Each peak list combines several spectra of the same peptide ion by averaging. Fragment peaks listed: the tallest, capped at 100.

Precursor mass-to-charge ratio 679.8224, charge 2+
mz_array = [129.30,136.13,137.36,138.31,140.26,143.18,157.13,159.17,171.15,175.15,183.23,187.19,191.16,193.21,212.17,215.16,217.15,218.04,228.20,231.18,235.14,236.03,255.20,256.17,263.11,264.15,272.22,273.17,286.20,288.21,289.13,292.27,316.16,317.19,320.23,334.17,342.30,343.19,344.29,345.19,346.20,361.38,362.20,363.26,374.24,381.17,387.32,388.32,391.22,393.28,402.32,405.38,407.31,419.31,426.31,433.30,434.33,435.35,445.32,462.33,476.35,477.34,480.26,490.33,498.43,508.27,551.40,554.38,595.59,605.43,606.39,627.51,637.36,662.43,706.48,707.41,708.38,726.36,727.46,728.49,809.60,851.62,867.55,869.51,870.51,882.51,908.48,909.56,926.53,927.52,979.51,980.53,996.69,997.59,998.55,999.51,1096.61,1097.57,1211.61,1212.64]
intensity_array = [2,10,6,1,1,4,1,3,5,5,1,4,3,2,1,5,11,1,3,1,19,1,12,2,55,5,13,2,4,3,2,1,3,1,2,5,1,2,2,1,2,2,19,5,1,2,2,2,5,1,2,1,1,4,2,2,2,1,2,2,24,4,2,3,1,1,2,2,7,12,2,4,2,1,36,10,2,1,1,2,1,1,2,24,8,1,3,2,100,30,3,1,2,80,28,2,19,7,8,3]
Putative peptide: FDVAGYTEGFPR, 99%
Mods: none
Calculated monoisotopic mass: 1357.6303 Da
Peak labels: imm Y (136.13), y1 (175.15), a2 (235.14), y2-NH3 (255.20), b2 (263.11), y2 (272.22), a3 (334.17), b3 (362.20), b3 M+1 (363.26), y3 (419.31), b4 (433.30), a5 (462.33), y4 (476.35), y4 M+1 (477.34), b5 (490.33), y5 (605.43), y6 (706.48), y6 M+1 (707.41), y7 (869.51), y7 M+1 (870.51), y8-H2O (908.48), y8 (926.53), y8 M+1 (927.52), y9-H2O (979.51), y9 (997.59), y9 M+1 (998.55), y10 (1096.61), y10 M+1 (1097.57), y11 (1211.61), y11 M+1 (1212.64)

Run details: The material is from Zea mays. For these spectra the fragmentation method was HCD. Fragment m/z values are accurate only to about 0.5.